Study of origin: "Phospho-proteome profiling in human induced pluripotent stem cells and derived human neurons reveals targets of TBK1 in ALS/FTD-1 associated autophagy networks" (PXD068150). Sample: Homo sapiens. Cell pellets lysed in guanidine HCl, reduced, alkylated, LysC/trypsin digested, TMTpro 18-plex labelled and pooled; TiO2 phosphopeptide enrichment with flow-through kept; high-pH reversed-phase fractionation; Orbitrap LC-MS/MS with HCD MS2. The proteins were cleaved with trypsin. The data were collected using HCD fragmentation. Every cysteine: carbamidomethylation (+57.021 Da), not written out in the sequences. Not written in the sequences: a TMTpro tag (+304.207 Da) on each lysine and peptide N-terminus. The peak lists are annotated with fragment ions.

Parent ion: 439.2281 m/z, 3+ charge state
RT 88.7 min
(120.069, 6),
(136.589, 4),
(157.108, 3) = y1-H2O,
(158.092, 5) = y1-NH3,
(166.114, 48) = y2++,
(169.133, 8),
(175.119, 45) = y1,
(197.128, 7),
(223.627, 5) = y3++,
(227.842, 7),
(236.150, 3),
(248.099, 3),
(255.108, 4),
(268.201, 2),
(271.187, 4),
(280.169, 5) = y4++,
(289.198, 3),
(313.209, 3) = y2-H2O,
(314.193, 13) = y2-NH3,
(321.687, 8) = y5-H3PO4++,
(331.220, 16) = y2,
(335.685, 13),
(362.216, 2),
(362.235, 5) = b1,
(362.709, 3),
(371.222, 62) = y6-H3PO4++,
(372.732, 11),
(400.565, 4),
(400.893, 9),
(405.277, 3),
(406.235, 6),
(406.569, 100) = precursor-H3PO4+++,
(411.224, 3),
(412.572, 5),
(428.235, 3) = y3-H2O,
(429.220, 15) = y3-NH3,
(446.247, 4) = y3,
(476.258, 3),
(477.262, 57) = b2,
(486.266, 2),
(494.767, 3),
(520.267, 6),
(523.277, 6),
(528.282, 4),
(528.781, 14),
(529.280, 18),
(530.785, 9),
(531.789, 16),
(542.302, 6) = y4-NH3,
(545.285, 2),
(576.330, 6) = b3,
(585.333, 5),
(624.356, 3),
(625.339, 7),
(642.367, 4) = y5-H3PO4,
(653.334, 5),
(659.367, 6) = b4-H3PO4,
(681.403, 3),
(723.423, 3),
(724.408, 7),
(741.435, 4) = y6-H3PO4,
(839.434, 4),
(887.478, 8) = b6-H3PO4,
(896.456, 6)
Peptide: GDVT[Phospho]IDRR 0.99
Mass error: +0.5 ppm
Matched intensity: 65%
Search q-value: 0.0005
Source protein: Pleckstrin homology domain-containing family A member 5 (PLEKHA5, Q9HAU0)
Location: 573-580
Observed mass: 1314.662 Da
Residues the ladder does not order: none